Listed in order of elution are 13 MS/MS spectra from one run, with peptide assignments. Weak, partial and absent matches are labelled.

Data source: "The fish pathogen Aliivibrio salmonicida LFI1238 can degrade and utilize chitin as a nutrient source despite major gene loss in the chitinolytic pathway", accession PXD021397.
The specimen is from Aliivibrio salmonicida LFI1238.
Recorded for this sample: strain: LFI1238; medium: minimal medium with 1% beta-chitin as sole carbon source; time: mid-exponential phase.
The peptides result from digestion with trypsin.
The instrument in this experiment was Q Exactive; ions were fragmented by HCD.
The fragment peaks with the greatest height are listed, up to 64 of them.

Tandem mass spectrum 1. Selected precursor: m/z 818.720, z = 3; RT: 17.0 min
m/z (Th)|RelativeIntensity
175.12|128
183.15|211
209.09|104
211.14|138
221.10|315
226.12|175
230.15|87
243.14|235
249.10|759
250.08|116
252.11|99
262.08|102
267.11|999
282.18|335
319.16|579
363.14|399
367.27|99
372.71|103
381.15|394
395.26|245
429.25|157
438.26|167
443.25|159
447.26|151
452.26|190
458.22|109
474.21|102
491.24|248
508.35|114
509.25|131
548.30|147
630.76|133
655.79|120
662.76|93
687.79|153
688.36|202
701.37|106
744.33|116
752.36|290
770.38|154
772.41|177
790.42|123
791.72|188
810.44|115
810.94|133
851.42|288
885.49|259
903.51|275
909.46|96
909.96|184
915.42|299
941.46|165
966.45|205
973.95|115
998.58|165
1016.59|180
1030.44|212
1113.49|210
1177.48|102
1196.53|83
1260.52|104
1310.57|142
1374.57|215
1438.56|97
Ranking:
  EHNKPIALINMM(diox)DYGM(ox)TKGDK | 50%
  EHNKPIALINM(diox)MDYGM(ox)TKGDK | 40%
Species: Aliivibrio salmonicida
What each peak is for the leading candidate: y3 at 319.16 | y4 at 447.26 | y5 at 548.30 | y7 at 752.36 | y8 at 915.42 | y8++ at 458.22 | y9 at 1030.44 | y11++ at 662.76 | y12 at 1438.56 | b2 at 267.11 | b3 at 381.15 | b4 at 509.25 | b7 at 790.42 | b8 at 903.51 | b8++ at 452.26 | b9 at 1016.59 | y7-CH4SO at 688.36 | y8-CH4SO at 851.42 | y9-CH4SO at 966.45 | y11-CH4SO at 1260.52 | y11-CH4SO++ at 630.76 | y12-CH4SO at 1374.57 | b2-H2O at 249.10 | b3-H2O at 363.14 | b4-H2O at 491.24 | b6-H2O at 701.37 | b7-H2O at 772.41 | b8-H2O at 885.49 | b8-H2O++ at 443.25 | b9-H2O at 998.58 | internal PI-CO at 183.15 | internal PI at 211.14 | internal TK at 230.15 | internal NK at 243.14 | internal HN at 252.11 | internal PIA at 282.18 | internal PIAL at 395.26 | internal PIALI at 508.35

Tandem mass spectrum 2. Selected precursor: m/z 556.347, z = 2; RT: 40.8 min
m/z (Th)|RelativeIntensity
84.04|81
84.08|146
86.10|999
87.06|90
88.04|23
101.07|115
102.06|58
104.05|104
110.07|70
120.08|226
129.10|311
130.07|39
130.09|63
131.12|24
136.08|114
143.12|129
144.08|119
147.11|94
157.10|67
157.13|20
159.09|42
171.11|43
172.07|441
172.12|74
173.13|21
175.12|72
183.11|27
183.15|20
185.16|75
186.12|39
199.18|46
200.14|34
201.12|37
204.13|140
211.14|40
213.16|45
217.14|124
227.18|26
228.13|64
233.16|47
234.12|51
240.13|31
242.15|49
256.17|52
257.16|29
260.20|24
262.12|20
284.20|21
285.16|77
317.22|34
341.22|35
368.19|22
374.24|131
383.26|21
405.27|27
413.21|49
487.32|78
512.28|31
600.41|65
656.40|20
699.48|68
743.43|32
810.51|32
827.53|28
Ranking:
  (cam)-GGLQVIIGLGK | 70%
  another sequence or form | 30%
What each peak is: y1 at 147.11 | y2 at 204.13 | y3 at 317.22 | y4 at 374.24 | y5 at 487.32 | y6 at 600.41 | y7 at 699.48 | y8 at 827.53 | b2 at 172.07 | b3 at 285.16 | b4 at 413.21 | b5 at 512.28 | y1-H2O at 129.10 | y1-NH3 at 130.09 | y2-H2O at 186.12 | y8-NH3 at 810.51 | a1 at 87.06 | a2 at 144.08 | a3 at 257.16 | internal GL-CO at 143.12 | internal GL at 171.11 | internal VI-CO at 185.16 | internal II-CO at 199.18 | internal QV-CO at 200.14 | internal VI at 213.16 | internal II at 227.18 | internal QV at 228.13 | internal LQ at 242.15 | internal IIG at 284.20 | internal LQV at 341.22 | internal VIIG at 383.26 | imm. Q-NH3 at 84.04 | imm. K-NH3 at 84.08 | imm. L/I at 86.10 | imm. Q at 101.07

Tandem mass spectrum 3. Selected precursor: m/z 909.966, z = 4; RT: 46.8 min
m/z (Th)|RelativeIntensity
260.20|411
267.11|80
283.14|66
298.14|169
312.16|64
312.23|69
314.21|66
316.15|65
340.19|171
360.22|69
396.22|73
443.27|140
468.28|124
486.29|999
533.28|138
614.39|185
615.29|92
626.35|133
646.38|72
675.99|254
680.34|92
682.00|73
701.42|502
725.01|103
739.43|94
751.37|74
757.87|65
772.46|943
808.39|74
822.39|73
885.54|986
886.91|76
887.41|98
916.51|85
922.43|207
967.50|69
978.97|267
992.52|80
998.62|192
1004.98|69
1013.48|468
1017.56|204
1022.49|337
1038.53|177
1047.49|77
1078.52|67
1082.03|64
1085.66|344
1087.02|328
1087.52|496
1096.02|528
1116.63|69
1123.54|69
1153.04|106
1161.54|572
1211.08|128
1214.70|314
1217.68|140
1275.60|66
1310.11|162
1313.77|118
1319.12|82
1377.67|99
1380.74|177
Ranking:
  LDGKHEAQLGEGAAHEEALSFMVESILASKPELK isolated at M+2 | 99%
Theoretical neutral mass: 3633.8349 Da
Explained intensity: 82%
Cleavages seen: 21 of 33
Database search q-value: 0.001
Species: Aliivibrio salmonicida
Order taken from the database: L1-E6, Q8-L9, G10-A14, P31-E32, L33-K34
What each peak is: y2 at 260.20 | y4 at 486.29 | y5 at 614.39 | y6 at 701.42 | y7 at 772.46 | y8 at 885.54 | y8++ at 443.27 | y9 at 998.62 | y10 at 1085.66 | y11 at 1214.70 | y12 at 1313.77 | b6 at 680.34 | b7 at 751.37 | b9 at 992.52 | b14 at 1377.67 | b15++ at 757.87 | b16++ at 822.39 | b17++ at 886.91 | b18++ at 922.43 | b18+++ at 615.29 | b19++ at 978.97 | b20++ at 1022.49 | b20+++ at 682.00 | b21++ at 1096.02 | b22++ at 1161.54 | b23++ at 1211.08 | b24++ at 1275.60 | b25++ at 1319.12 | y4-H2O at 468.28 | b4-H2O at 396.22 | b5-H2O at 533.28 | b20-H2O++ at 1013.48 | b21-H2O++ at 1087.02 | b21-NH3++ at 1087.52 | b22-NH3++ at 1153.04 | b25-H2O++ at 1310.11 | internal HE at 267.11 | internal VES-H2O at 298.14 | internal SIL at 314.21 | internal VES at 316.15 | internal PEL at 340.19 | b17++ iso1 at 887.41

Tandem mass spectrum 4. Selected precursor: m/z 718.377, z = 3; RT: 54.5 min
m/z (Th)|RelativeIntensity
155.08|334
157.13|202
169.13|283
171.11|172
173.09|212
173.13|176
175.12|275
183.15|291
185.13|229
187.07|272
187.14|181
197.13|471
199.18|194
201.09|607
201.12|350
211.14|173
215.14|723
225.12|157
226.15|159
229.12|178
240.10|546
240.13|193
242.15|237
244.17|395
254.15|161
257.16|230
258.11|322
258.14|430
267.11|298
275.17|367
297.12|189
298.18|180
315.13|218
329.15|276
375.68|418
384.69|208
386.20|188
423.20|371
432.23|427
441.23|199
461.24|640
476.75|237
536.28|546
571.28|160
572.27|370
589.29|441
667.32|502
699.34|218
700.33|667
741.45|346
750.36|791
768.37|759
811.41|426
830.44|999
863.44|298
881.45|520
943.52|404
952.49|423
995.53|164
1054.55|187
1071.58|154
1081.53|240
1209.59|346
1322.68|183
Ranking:
  HEGVLMTIAEQLIQQGEQK isolated at M+1 | 99%
Theoretical neutral mass: 2151.0994 Da
Explained intensity: 79%
Cleavages seen: 13 of 18
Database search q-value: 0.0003
Species: Aliivibrio salmonicida
Order taken from the database: H1-E2, G3-V4, I13-Q14, G16-E17, Q18-K19
What each peak is: y2 at 275.17 | y4 at 461.24 | y5 at 589.29 | y7 at 830.44 | y8 at 943.52 | y9 at 1071.58 | b2 at 267.11 | b4 at 423.20 | b5 at 536.28 | b6 at 667.32 | b7 at 768.37 | b7++ at 384.69 | b8 at 881.45 | b8++ at 441.23 | b9 at 952.49 | b9++ at 476.75 | b10 at 1081.53 | b11 at 1209.59 | b12 at 1322.68 | y2-H2O at 257.16 | y2-NH3 at 258.14 | y3-H2O at 386.20 | y5-H2O at 571.28 | y5-NH3 at 572.27 | y6-H2O at 699.34 | y6-NH3 at 700.33 | y9-NH3 at 1054.55 | b7-H2O at 750.36 | b7-H2O++ at 375.68 | b8-H2O at 863.44 | b8-H2O++ at 432.23 | internal IA-CO at 157.13 | internal AE-CO at 173.09 | internal IA at 185.13 | internal EG at 187.07 | internal TI-CO at 187.14 | internal TI-H2O at 197.13 | internal AE at 201.09 | internal TI at 215.14 | internal EQ-H2O at 240.10 | internal QL at 242.15 | internal EQ at 258.11 | internal QGE-H2O at 297.12 | internal QGE at 315.13 | internal AEQ at 329.15

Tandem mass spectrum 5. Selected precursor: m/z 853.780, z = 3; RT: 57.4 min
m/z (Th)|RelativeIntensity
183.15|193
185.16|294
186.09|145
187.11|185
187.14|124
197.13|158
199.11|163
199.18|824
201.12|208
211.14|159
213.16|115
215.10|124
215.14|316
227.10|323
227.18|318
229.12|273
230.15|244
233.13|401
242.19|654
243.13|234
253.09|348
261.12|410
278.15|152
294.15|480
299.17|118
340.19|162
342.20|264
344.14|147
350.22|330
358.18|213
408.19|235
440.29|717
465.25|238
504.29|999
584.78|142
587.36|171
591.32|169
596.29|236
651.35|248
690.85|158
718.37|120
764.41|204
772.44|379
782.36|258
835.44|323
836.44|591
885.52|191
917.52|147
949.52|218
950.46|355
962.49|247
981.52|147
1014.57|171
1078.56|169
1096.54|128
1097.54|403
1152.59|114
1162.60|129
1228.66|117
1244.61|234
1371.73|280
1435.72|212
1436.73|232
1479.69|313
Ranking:
  LVHDMWKELLDVELGQFPIM(ox)K isolated at M+2 | 99%
Theoretical neutral mass: 2556.3120 Da
Explained intensity: 45%
Cleavages seen: 13 of 20
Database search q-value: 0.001
Species: Aliivibrio salmonicida
Order taken from the database: L1-V2, K7-L9, L10-D11, G15-Q16, P18-I19, M20-K21
What each peak is: y2 at 294.15 | y4 at 504.29 | y5 at 651.35 | y7 at 836.44 | y8 at 949.52 | y9 at 1078.56 | y16++ at 981.52 | b2 at 213.16 | b3 at 350.22 | b4 at 465.25 | b4++ at 233.13 | b5 at 596.29 | b6 at 782.36 | b9 at 1152.59 | b11++ at 690.85 | y2-CH4SO at 230.15 | y4-CH4SO at 440.29 | y5-CH4SO at 587.36 | y7-CH4SO at 772.44 | y8-CH4SO at 885.52 | y9-CH4SO at 1014.57 | y11-CH4SO at 1228.66 | a2 at 185.16 | internal LGQ at 299.17 | internal LLD at 342.20 | internal DVE at 344.14 | internal PIM(ox) at 358.18

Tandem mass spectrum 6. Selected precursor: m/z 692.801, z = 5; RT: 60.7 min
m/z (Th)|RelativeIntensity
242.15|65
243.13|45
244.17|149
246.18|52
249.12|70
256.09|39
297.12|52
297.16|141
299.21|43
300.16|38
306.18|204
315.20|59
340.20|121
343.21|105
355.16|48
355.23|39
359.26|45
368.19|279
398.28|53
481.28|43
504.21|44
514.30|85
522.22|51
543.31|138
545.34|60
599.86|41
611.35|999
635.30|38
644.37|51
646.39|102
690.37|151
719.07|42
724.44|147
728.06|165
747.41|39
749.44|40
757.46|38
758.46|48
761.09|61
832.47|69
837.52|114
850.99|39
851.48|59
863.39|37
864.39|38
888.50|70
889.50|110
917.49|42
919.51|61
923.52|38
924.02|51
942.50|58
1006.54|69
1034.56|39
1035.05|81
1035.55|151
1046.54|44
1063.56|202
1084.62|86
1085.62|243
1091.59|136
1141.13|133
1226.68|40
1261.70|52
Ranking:
  AKVVYSTVDAIEKHVLEADLVIGAVLIPGAAAPK isolated at M+2 | 90%
Theoretical neutral mass: 3456.9596 Da
Explained intensity: 56%
Cleavages seen: 13 of 33
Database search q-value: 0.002
Species: Aliivibrio salmonicida
Order taken from the database: A1-V3, Y5-A10, I11-D19, I22-A24, G29-A31, P33-K34
What each peak is: y2 at 244.17 | y3 at 315.20 | y6 at 514.30 | y7 at 611.35 | y7++ at 306.18 | y8 at 724.44 | y9 at 837.52 | b3 at 299.21 | b4 at 398.28 | b10 at 1034.56 | b19++ at 1035.05 | b19+++ at 690.37 | b20++ at 1091.59 | b20+++ at 728.06 | b21++ at 1141.13 | b21+++ at 761.09 | b24++ at 1261.70 | internal IGA at 242.15 | internal IE at 243.13 | internal PGAA at 297.16 | internal DAI at 300.16 | internal PGAAA at 368.19 | b19++ iso1 at 1035.55

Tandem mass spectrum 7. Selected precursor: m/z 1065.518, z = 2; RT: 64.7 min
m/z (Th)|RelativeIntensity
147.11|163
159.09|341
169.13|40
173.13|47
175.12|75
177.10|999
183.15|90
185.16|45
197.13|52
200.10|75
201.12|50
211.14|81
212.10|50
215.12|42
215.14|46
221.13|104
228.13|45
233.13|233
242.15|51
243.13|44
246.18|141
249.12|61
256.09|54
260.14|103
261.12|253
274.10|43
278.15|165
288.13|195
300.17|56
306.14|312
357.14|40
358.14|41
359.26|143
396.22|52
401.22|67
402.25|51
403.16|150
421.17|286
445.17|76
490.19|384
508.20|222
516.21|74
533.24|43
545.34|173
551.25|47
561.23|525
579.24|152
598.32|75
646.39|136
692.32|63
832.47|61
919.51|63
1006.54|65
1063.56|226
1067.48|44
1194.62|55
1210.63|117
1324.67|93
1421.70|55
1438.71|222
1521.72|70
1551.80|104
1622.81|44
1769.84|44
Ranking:
  (cam)-FTDSAINNFGSSWTWLVK | 75%
  another sequence or form | 25%
What each peak is: y1 at 147.11 | y2 at 246.18 | y3 at 359.26 | y4 at 545.34 | y5 at 646.39 | y6 at 832.47 | y7 at 919.51 | y8 at 1006.54 | y9 at 1063.56 | y10 at 1210.63 | y11 at 1324.67 | y12 at 1438.71 | y13 at 1551.80 | b2 at 306.14 | b3 at 421.17 | b4 at 508.20 | b5 at 579.24 | b6 at 692.32 | b9 at 1067.48 | y12-NH3 at 1421.70 | b2-H2O at 288.13 | b3-H2O at 403.16 | b4-H2O at 490.19 | b5-H2O at 561.23 | a1 at 177.10 | a2 at 278.15 | a5 at 551.25 | internal IN at 228.13 | internal DSA-H2O at 256.09 | internal DSA at 274.10 | internal WL at 300.17 | internal TWL at 401.22 | imm. W at 159.09

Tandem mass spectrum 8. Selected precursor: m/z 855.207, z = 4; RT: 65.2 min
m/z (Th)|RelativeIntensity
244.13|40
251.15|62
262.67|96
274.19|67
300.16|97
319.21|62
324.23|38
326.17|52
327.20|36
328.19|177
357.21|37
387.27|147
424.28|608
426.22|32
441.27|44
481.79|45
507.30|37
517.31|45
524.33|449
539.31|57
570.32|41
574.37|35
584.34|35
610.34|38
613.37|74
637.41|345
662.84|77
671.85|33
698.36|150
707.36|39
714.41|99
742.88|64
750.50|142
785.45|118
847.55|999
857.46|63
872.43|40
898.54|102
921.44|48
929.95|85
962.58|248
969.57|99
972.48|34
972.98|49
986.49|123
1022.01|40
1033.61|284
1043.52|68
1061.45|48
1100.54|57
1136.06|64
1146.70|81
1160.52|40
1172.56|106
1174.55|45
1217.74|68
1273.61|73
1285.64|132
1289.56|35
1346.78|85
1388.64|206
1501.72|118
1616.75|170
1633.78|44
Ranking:
  DIVLEMRGEETDLDKNLVEALADPLIHLVR isolated at M+1 | 99%
Theoretical neutral mass: 3415.8021 Da
Explained intensity: 81%
Cleavages seen: 23 of 29
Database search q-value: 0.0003
Species: Aliivibrio salmonicida
Order taken from the database: D1-V3, M6-R7, G8-E9, K15-N16, V29-R30
What each peak is: y2 at 274.19 | y3 at 387.27 | y4 at 524.33 | y4++ at 262.67 | y5 at 637.41 | y5++ at 319.21 | y6 at 750.50 | y7 at 847.55 | y7++ at 424.28 | y8 at 962.58 | y8++ at 481.79 | y9 at 1033.61 | y9++ at 517.31 | y10 at 1146.70 | y11 at 1217.74 | y12 at 1346.78 | b3 at 328.19 | b4 at 441.27 | b5 at 570.32 | b7 at 857.46 | b9 at 1043.52 | b10 at 1172.56 | b11 at 1273.61 | b12 at 1388.64 | b13 at 1501.72 | b14 at 1616.75 | b16++ at 929.95 | b17++ at 986.49 | b19++ at 1100.54 | b20++ at 1136.06 | b23++ at 1285.64 | y4-NH3 at 507.30 | b16-NH3++ at 921.44 | internal DK at 244.13 | internal IH at 251.15 | internal VEA at 300.16 | internal PLI at 324.23 | internal DPL at 326.17 | internal NLV at 327.20 | internal LDK at 357.21 | internal PLIHL at 574.37

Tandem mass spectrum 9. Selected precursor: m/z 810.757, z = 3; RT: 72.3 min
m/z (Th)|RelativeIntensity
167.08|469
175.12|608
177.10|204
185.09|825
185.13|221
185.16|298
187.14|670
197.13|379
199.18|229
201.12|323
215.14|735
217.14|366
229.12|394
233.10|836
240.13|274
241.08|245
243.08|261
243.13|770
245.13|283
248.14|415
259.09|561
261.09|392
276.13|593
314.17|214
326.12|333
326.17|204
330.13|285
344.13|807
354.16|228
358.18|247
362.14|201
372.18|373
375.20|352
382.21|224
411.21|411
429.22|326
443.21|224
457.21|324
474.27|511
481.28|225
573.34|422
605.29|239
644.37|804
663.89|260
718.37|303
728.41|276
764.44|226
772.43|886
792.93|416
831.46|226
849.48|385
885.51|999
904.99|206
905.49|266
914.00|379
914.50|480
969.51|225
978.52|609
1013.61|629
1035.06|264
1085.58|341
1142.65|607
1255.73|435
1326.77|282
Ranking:
  EMTLEQ(deam)LEEALEKLQAVVAER | 90%
Theoretical neutral mass: 2429.2360 Da
Explained intensity: 71%
Cleavages seen: 18 of 20
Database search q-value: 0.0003
Species: Aliivibrio salmonicida
Order taken from the database: E1-M2, A19-E20
What each peak is: y1 at 175.12 | y3 at 375.20 | y4 at 474.27 | y5 at 573.34 | y6 at 644.37 | y7 at 772.43 | y8 at 885.51 | y9 at 1013.61 | y10 at 1142.65 | y11 at 1255.73 | y12 at 1326.77 | y12++ at 663.89 | y13++ at 728.41 | y14++ at 792.93 | y15++ at 849.48 | y16++ at 914.00 | y17++ at 978.52 | y18++ at 1035.06 | y19++ at 1085.58 | b2 at 261.09 | b3 at 362.14 | y16-H2O++ at 904.99 | y17-H2O++ at 969.51 | b2-H2O at 243.08 | b3-H2O at 344.13 | b4-H2O at 457.21 | a2 at 233.10 | internal AL at 185.13 | internal TL-CO at 187.14 | internal TL-H2O at 197.13 | internal TL at 215.14 | internal EQ(deam)-H2O at 241.08 | internal LE at 243.13 | internal EQ(deam) at 259.09 | internal EAL at 314.17 | internal EEA at 330.13 | internal LEQ(deam)-H2O at 354.16 | internal LEQ(deam) at 372.18 | internal LEEA at 443.21 | y16-H2O++ iso1 at 905.49 | y16++ iso1 at 914.50

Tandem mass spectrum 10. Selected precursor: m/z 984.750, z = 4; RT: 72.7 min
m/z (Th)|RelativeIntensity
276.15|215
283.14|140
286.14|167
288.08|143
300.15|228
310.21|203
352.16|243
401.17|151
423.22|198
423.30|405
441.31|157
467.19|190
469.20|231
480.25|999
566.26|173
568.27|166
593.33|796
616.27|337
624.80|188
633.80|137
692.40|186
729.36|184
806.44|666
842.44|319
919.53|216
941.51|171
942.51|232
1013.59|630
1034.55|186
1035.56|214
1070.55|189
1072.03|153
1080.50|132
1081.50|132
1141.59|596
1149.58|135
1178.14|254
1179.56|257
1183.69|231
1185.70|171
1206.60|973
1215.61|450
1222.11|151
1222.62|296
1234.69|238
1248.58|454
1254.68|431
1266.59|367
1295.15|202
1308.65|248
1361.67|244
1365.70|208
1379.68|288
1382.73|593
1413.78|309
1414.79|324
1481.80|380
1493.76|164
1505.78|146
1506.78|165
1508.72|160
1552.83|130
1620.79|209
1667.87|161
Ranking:
  LDATNVVDHDVSIITSLAVDHVDWLGDDINVIGFEK isolated at M+1 | 99%
Theoretical neutral mass: 3933.9636 Da
Explained intensity: 55%
Cleavages seen: 19 of 35
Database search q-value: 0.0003
Species: Aliivibrio salmonicida
Order taken from the database: L1-A3, T4-D10, T15-V22, E35-K36
What each peak is: y2 at 276.15 | y3 at 423.22 | y4 at 480.25 | y5 at 593.33 | y6 at 692.40 | y7 at 806.44 | y8 at 919.53 | y9 at 1034.55 | y10 at 1149.58 | y11 at 1206.60 | y13 at 1505.78 | y14 at 1620.79 | y22++ at 1222.11 | b3 at 300.15 | b10 at 1080.50 | b11 at 1179.56 | b12 at 1266.59 | b12++ at 633.80 | b13 at 1379.68 | b23++ at 1215.61 | b24++ at 1308.65 | b28++ at 1508.72 | b12-H2O at 1248.58 | b12-H2O++ at 624.80 | b13-H2O at 1361.67 | internal AVD at 286.14 | internal GDD at 288.08 | internal VDH at 352.16 | internal LGDD at 401.17 | internal VDHD at 467.19 | y9 iso1 at 1035.56 | b10 iso1 at 1081.50 | y22++ iso1 at 1222.62 | y13 iso1 at 1506.78

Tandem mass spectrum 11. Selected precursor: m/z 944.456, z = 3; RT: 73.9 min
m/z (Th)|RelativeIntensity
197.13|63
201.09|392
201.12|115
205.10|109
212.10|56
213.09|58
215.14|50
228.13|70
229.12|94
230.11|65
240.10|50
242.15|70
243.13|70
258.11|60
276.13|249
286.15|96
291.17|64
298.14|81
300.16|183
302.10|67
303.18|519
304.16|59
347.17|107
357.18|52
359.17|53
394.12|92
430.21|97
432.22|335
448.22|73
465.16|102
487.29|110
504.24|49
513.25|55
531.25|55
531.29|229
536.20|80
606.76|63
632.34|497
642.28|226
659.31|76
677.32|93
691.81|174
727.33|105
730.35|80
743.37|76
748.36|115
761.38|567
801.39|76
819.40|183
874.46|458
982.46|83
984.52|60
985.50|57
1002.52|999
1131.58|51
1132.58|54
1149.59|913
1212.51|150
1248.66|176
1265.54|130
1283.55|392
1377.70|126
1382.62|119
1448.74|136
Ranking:
  AGFATTQAAYDDAVAEVFGALETVEQR isolated at M+1 | 99%
Theoretical neutral mass: 2829.3457 Da
Explained intensity: 87%
Cleavages seen: 20 of 26
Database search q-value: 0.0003
Species: Aliivibrio salmonicida
Order taken from the database: A1-F3, T6-Q7, G19-A20, Q26-R27
What each peak is: y2 at 303.18 | y3 at 432.22 | y4 at 531.29 | y5 at 632.34 | y6 at 761.38 | y7 at 874.46 | y9 at 1002.52 | y10 at 1149.59 | y11 at 1248.66 | y12 at 1377.70 | y13 at 1448.74 | b3 at 276.13 | b4 at 347.17 | b5 at 448.22 | b7 at 677.32 | b8 at 748.36 | b9 at 819.40 | b10 at 982.46 | b12 at 1212.51 | b13 at 1283.55 | b14 at 1382.62 | y2-NH3 at 286.15 | y6-H2O at 743.37 | y9-NH3 at 985.50 | y10-H2O at 1131.58 | b5-H2O at 430.21 | b6-H2O at 531.25 | b7-H2O at 659.31 | b8-H2O at 730.35 | b9-H2O at 801.39 | b13-H2O at 1265.54 | internal AE at 201.09 | internal TV at 201.12 | internal GF at 205.10 | internal TQ-H2O at 212.10 | internal LE-CO at 215.14 | internal EV at 229.12 | internal TQ at 230.11 | internal EQ-H2O at 240.10 | internal AVA at 242.15 | internal LE at 243.13 | internal EQ at 258.11 | internal VAE at 300.16 | internal DDA at 302.10 | internal VFG at 304.16 | internal VEQ at 357.18 | internal YDD at 394.12 | internal AYDD at 465.16 | y10-H2O iso1 at 1132.58

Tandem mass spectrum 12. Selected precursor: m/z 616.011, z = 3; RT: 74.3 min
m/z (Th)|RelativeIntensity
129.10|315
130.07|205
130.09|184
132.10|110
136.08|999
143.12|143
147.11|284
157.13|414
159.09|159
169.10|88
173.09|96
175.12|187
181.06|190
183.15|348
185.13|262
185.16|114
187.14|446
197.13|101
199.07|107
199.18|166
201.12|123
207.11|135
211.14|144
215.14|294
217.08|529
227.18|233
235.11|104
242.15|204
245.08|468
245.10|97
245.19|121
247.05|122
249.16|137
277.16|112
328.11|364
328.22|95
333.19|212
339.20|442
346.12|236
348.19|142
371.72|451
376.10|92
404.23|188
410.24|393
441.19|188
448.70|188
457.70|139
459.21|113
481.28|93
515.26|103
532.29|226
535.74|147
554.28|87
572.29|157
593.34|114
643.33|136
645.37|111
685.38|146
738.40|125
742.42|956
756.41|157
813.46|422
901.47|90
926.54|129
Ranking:
  DETLLLAYLAPIQAWK isolated at M+1 | 99%
Theoretical neutral mass: 1844.0084 Da
Explained intensity: 82%
Cleavages seen: 14 of 15
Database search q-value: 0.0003
Species: Aliivibrio salmonicida
Order taken from the database: D1-E2
What each peak is: y1 at 147.11 | y2 at 333.19 | y3 at 404.23 | y4 at 532.29 | y5 at 645.37 | y6 at 742.42 | y6++ at 371.72 | y7 at 813.46 | y8 at 926.54 | b2 at 245.08 | b3 at 346.12 | b4 at 459.21 | b5 at 572.29 | b6 at 685.38 | b7 at 756.41 | y1-H2O at 129.10 | y1-NH3 at 130.09 | y4-NH3 at 515.26 | b3-H2O at 328.11 | b4-H2O at 441.19 | b5-H2O at 554.28 | b7-H2O at 738.40 | b8-H2O at 901.47 | a2 at 217.08 | internal LA-CO at 157.13 | internal AP at 169.10 | internal PI-CO at 183.15 | internal LA at 185.13 | internal TL-CO at 187.14 | internal TL-H2O at 197.13 | internal LL-CO at 199.18 | internal AY-CO at 207.11 | internal PI at 211.14 | internal TL at 215.14 | internal LL at 227.18 | internal AY at 235.11 | internal IQ at 242.15 | internal YL-CO at 249.16 | internal YL at 277.16 | internal TLL at 328.22 | internal PIQ at 339.20 | internal LAY at 348.19 | internal APIQ at 410.24 | imm. Y at 136.08 | imm. W at 159.09

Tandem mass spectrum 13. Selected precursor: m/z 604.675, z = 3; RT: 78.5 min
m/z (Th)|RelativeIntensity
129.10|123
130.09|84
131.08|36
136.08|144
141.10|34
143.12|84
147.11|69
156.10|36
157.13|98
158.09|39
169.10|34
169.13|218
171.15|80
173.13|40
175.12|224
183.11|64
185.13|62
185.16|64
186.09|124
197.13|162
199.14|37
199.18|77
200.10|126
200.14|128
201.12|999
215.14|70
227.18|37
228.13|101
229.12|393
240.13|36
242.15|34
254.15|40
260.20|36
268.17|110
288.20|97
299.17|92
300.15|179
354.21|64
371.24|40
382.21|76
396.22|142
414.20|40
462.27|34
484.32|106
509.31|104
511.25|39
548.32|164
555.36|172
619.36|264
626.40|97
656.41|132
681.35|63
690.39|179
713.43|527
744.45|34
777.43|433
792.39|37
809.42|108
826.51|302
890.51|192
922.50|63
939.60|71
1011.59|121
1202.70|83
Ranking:
  N(deam)IANPVAQILSAALM(ox)LR | 75%
  NIAN(deam)PVAQILSAALM(ox)LR | 20%
Species: Aliivibrio salmonicida
What each peak is for the leading candidate: y1 at 175.12 | y2 at 288.20 | y4 at 548.32 | y5 at 619.36 | y6 at 690.39 | y7 at 777.43 | y8 at 890.51 | y11 at 1202.70 | b2 at 229.12 | b3 at 300.15 | b4 at 414.20 | b5 at 511.25 | b7 at 681.35 | b8 at 809.42 | b9 at 922.50 | y1-NH3 at 158.09 | y3-CH4SO at 371.24 | y4-CH4SO at 484.32 | y5-CH4SO at 555.36 | y6-CH4SO at 626.40 | y7-CH4SO at 713.43 | y8-CH4SO at 826.51 | y9-CH4SO at 939.60 | b8-NH3 at 792.39 | a2 at 201.12 | internal IA-CO at 157.13 | internal PV-CO at 169.13 | internal IA at 185.13 | internal AN at 186.09 | internal PV at 197.13 | internal IL-CO at 199.18 | internal AQ at 200.10 | internal IL at 227.18 | internal QI at 242.15 | internal PVA at 268.17 | internal IAN at 299.17 | internal ANPV at 382.21 | internal IANP at 396.22 | internal PVAQI at 509.31